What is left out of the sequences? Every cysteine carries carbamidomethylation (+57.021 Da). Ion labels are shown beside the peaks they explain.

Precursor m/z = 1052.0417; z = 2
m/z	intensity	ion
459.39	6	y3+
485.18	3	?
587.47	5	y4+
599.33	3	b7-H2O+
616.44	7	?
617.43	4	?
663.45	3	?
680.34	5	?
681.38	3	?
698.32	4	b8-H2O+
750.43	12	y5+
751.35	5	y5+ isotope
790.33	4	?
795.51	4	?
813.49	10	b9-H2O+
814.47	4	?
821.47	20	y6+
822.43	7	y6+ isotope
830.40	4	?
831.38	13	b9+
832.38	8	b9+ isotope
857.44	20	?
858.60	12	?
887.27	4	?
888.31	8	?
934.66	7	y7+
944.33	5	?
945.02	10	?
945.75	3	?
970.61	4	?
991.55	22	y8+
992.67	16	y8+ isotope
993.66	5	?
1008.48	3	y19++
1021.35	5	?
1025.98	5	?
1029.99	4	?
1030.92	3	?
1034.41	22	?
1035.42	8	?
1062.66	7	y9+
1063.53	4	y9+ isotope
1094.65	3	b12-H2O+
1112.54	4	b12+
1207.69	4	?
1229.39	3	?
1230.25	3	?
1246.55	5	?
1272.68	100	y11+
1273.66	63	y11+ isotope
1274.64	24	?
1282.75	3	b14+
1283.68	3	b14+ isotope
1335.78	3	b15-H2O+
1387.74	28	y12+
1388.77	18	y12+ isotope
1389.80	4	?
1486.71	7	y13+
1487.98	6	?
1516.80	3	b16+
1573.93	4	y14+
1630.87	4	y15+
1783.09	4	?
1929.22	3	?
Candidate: SQLGSGSVDPLAGLAYQHFR
Probability: 99%
Lower-ranked matches: nothing close
PTMs: none
Formula: C93H143N27O29
Calculated mass: 2102.0545 Da
Error: +6.8 ppm
Intensity explained: 65%
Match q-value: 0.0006
From protein: Transporter (MXAN_6976, Q1CWY2)
Location: 128-147
Organism: Myxococcus xanthus
Observed mass: 2102.069 Da
Cleavage: one end was not made by the enzyme
Stretches of unproven order: Q2-S5, P10-L11, H18-R20

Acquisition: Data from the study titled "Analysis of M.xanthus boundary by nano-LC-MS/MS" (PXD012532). The sample comes from Myxococcus xanthus DK 1622. Sample details: strain: DK1622; material: colony cells from interaction zone; medium: CTT agar (1.5%); pairing: wild type with wild type (non-boundary); genotype: wild type. Enzyme used for proteolysis: trypsin. Instrument: LTQ Orbitrap Velos (fragmentation by CID). The fragment scans are low resolution (about ±0.5 m/z).